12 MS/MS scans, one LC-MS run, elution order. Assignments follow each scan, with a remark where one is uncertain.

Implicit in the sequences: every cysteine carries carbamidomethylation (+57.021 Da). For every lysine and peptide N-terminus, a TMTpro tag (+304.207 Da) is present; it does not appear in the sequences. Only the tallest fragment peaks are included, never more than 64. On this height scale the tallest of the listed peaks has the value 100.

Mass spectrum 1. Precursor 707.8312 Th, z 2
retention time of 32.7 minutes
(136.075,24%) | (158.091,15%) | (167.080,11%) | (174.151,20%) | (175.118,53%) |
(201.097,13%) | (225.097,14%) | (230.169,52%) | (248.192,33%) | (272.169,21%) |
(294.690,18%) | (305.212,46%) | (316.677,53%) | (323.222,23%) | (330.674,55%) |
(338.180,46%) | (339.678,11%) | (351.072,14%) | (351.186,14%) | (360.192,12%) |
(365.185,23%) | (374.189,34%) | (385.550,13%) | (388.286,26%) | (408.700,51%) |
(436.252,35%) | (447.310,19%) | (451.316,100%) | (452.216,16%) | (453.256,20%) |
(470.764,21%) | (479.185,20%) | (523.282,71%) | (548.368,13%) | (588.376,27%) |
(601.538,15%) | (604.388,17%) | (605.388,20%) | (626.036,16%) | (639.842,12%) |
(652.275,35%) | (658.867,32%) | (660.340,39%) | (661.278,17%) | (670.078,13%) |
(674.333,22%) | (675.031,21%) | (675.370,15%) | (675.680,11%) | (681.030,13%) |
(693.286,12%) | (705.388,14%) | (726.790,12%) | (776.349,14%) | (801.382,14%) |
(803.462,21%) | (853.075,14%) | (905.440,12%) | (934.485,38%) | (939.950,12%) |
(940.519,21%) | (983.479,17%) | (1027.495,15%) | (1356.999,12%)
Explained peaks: none
Assignment: unassigned

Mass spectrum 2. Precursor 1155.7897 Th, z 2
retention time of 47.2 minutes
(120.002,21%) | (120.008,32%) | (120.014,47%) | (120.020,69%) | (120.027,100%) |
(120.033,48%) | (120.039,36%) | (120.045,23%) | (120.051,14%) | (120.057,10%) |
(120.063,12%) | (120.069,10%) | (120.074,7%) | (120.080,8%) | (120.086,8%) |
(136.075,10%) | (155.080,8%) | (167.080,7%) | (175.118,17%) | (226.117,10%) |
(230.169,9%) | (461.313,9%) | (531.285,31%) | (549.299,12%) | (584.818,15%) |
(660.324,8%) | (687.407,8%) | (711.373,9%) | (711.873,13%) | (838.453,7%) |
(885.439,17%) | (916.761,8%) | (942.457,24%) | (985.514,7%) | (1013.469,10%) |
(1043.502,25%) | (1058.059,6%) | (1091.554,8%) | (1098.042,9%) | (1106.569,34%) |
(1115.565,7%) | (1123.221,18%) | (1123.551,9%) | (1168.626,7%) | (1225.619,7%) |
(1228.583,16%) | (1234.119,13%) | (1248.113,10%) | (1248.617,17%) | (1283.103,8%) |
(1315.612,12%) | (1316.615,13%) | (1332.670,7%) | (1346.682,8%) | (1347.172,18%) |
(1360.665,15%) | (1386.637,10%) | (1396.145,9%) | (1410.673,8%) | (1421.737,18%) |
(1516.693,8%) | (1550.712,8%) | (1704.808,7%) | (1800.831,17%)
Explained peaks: none
Assignment: no peptide assigned

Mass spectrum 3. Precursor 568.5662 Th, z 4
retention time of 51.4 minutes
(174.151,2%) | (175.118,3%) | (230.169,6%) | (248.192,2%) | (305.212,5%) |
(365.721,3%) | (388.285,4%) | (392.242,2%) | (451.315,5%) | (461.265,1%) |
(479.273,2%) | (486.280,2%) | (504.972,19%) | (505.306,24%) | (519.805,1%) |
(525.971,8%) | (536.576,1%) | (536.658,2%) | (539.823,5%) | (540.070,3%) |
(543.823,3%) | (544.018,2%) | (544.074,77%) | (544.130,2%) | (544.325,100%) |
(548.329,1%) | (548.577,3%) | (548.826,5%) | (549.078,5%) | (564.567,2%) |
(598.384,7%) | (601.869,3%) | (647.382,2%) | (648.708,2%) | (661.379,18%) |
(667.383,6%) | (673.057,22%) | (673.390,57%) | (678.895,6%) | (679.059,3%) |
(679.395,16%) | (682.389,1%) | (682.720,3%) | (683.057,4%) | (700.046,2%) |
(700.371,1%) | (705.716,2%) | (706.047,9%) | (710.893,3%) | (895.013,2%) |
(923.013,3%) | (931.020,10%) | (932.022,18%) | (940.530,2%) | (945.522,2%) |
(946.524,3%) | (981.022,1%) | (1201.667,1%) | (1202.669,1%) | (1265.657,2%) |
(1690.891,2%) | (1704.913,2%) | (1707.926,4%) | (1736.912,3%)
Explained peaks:
| m/z | ion |
|---|---|
| 451.315 | y1 +K |
| 598.384 | y2 +F |
| 601.869 | y5²⁺ +GKD |
| 504.972 | y8³⁺ +PGR |
| 392.242 | b1 +S |
| 479.273 | b2 +S |
| 461.265 | b2-H2O |
| 661.379 | b4-H3PO4 |
| 486.280 | b7-H3PO4²⁺ |
| 544.074 | precursor-H3PO4⁴⁺ |
| 305.212 | cleaved tag |
| 505.306 | y8³⁺ M+1 |
| 544.325 | precursor-H3PO4⁴⁺ M+1 |
Assignment: SSLS[+79.9663]PGRGKDFK 80%

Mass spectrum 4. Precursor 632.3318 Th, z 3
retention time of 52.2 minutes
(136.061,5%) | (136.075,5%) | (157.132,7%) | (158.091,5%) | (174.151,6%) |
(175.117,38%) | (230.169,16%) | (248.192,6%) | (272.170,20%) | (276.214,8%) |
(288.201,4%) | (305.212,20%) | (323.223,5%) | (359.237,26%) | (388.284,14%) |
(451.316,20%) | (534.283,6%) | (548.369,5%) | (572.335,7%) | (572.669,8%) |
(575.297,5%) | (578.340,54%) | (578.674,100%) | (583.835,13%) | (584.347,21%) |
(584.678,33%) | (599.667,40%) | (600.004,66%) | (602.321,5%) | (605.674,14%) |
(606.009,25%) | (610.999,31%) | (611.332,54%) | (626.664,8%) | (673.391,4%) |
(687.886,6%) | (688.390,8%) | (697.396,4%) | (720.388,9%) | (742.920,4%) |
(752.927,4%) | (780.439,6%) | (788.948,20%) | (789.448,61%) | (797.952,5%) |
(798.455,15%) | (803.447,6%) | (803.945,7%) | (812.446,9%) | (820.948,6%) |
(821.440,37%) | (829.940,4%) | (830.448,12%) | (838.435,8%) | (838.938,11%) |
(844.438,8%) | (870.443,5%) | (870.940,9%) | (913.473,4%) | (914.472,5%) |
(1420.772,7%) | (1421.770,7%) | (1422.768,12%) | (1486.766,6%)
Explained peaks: none
Assignment: no reliable match

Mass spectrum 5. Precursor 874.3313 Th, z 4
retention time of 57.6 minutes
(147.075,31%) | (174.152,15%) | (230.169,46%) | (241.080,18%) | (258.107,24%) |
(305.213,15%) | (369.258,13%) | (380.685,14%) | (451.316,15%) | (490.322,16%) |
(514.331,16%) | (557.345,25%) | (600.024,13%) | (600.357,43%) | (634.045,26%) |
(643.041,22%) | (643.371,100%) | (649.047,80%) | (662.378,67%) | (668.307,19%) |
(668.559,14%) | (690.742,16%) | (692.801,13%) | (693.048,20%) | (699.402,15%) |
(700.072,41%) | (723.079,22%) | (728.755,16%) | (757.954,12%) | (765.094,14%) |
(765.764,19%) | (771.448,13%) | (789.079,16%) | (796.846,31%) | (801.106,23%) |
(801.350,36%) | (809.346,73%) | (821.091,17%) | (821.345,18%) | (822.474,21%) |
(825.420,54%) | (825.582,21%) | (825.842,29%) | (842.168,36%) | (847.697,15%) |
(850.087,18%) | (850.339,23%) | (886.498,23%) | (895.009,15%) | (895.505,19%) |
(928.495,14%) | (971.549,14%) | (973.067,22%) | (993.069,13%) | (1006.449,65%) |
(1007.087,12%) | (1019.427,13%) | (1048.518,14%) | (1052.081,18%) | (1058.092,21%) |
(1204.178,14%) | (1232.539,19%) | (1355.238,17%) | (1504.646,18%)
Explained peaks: none
Assignment: no peptide assigned

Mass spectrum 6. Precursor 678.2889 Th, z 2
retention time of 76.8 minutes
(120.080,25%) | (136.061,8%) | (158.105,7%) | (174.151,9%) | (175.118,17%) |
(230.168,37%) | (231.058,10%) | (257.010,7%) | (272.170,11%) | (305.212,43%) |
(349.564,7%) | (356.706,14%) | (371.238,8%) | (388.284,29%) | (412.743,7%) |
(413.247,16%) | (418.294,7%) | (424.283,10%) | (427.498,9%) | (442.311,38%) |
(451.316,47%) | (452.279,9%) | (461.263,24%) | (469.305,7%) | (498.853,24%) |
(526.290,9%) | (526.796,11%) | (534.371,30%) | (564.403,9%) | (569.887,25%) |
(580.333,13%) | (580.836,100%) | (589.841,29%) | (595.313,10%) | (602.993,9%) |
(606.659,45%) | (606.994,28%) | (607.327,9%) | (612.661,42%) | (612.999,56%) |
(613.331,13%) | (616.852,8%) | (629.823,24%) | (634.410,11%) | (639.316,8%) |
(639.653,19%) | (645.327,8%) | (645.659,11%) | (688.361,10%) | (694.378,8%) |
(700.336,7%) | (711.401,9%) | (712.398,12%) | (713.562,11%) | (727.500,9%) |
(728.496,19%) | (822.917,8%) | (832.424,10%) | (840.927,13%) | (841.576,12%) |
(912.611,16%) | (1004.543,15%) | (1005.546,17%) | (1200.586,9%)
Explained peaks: none
Assignment: not identified

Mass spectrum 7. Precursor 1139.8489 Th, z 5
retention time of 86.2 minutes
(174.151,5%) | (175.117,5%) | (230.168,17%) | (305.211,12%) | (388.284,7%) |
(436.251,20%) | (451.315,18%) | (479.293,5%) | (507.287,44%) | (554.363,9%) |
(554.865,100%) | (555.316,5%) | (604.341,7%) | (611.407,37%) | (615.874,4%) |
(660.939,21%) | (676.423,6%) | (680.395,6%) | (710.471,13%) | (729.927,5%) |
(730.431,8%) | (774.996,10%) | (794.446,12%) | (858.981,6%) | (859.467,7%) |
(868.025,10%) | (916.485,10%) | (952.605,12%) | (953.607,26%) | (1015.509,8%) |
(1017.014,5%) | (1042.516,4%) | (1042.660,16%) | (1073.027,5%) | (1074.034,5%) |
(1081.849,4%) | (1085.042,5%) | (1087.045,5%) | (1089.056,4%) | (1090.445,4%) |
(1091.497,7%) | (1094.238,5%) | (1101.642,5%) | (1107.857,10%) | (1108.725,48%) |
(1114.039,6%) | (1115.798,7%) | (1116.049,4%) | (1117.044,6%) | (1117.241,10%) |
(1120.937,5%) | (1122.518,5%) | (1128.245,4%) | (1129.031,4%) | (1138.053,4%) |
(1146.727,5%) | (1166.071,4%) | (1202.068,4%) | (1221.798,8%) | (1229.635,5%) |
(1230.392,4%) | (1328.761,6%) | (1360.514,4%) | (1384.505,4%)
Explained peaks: none
Assignment: unknown

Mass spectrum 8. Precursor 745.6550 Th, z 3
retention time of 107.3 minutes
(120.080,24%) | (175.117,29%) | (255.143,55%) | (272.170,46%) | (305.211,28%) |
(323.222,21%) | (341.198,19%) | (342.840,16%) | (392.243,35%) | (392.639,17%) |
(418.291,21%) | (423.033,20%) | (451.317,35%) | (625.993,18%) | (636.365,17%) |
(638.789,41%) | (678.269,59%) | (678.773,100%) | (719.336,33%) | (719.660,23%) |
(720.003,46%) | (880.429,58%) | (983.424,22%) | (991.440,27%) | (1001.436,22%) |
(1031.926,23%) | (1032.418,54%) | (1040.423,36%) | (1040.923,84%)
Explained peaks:
| m/z | ion |
|---|---|
| 175.117 | y1 +R |
| 272.170 | y2 +P |
| 678.269 | y10²⁺ |
| 392.243 | b1 +S |
| 636.365 | b3 +PF |
| 880.429 | b5 +ED |
| 255.143 | y2-NH3 |
| 120.080 | Imm-F |
| 305.211 | cleaved tag |
Assignment: SPFEDSRGY[+79.9663]MMMFPR 60%; else SPFEDS[+79.9663]RGYMMMFPR 20%
These differ only in where the modification sits.

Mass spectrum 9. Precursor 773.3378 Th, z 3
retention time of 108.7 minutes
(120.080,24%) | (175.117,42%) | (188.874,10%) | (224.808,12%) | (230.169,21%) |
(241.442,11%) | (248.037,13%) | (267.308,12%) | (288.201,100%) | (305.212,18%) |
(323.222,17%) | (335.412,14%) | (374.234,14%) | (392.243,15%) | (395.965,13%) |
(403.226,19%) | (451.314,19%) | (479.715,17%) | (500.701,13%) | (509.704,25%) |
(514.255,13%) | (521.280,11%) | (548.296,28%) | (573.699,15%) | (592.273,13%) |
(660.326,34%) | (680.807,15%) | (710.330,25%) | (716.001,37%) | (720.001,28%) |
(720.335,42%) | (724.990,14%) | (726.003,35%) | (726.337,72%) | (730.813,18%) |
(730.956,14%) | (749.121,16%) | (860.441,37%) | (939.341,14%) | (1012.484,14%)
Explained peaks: none
Assignment: not identified

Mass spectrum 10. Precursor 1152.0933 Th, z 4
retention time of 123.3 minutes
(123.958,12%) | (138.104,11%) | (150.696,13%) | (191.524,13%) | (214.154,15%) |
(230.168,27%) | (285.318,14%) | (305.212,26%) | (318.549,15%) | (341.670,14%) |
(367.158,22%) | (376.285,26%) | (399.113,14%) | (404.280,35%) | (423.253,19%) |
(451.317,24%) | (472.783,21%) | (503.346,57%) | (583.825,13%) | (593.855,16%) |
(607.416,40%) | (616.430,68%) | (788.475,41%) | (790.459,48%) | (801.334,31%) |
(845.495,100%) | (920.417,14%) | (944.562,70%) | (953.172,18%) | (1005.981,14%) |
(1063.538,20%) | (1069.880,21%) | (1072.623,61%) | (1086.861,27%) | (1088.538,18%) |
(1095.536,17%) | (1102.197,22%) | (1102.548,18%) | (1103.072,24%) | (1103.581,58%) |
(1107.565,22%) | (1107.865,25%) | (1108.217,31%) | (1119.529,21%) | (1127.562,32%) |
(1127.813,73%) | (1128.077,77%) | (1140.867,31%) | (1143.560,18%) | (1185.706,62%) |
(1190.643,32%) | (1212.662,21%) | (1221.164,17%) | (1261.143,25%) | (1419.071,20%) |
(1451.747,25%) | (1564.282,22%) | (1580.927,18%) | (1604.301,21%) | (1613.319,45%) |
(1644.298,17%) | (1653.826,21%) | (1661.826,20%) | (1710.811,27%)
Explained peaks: none
Assignment: unknown

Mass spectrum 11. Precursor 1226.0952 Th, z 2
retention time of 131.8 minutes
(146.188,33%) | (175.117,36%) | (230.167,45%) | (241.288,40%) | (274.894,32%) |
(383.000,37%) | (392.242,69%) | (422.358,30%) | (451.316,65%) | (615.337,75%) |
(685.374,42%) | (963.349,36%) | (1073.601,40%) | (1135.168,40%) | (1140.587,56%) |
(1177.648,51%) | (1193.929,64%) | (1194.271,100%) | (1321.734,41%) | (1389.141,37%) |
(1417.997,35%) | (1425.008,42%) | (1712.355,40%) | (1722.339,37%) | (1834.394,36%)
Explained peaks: none
Assignment: no reliable match

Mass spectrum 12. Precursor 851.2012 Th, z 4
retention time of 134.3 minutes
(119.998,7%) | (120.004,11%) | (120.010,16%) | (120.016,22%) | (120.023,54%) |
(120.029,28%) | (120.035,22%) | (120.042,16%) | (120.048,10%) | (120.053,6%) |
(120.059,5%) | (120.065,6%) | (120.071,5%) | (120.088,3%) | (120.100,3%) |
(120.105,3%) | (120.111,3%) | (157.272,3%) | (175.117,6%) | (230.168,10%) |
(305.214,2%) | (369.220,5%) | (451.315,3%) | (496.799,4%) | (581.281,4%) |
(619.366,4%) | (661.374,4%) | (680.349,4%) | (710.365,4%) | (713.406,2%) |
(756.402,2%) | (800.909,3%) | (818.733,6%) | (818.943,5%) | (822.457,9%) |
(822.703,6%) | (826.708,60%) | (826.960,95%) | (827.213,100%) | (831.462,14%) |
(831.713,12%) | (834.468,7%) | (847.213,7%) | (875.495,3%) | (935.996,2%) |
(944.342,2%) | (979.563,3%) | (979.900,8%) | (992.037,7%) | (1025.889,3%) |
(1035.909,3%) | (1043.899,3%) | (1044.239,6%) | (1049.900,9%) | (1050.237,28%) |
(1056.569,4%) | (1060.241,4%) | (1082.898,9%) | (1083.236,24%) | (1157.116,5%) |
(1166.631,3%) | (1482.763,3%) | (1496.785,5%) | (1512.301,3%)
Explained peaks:
| m/z | ion |
|---|---|
| 175.117 | y1 +R |
| 581.281 | y4 +MFQ |
| 680.349 | y5 +V |
| 713.406 | y9²⁺ |
| 834.468 | y11²⁺ +LE |
| 992.037 | y14²⁺ +LSD |
| 710.365 | b7²⁺ |
| 496.799 | b4-H3PO4²⁺ |
| 661.374 | b7-H3PO4²⁺ |
| 818.943 | b10-H3PO4²⁺ |
| 875.495 | b11-H3PO4²⁺ |
| 826.708 | precursor-H3PO4⁴⁺ |
| 305.214 | cleaved tag |
| 826.960 | precursor-H3PO4⁴⁺ M+1 |
| 827.213 | precursor-H3PO4⁴⁺ M+2 |
Assignment: EKGS[+79.9663]TLDLSDLEAEKLVMFQR 85%

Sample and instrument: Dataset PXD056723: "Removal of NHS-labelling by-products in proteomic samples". Organisms in this study: Homo sapiens and Bos taurus. Tryptic digests labelled with TMTpro, quenched/treated with Tris, hydroxylamine or methylamine (or methanol, ammonium hydroxide for protein mix, 3 h); channels pooled and phosphopeptides enriched with magnetic Zr IMAC beads; LC-MS/MS on Orbitrap Ascend. Experimental condition: strain: Expi293; material: cell line tryptic peptides; treatment: pooled quench conditions; extract: phosphopeptide enriched (Zr IMAC); pooled channels: Tris, hydroxylamine, methylamine quench. The sample was digested using trypsin. Mass spectrometer: Orbitrap Ascend. Fragmentation method: HCD.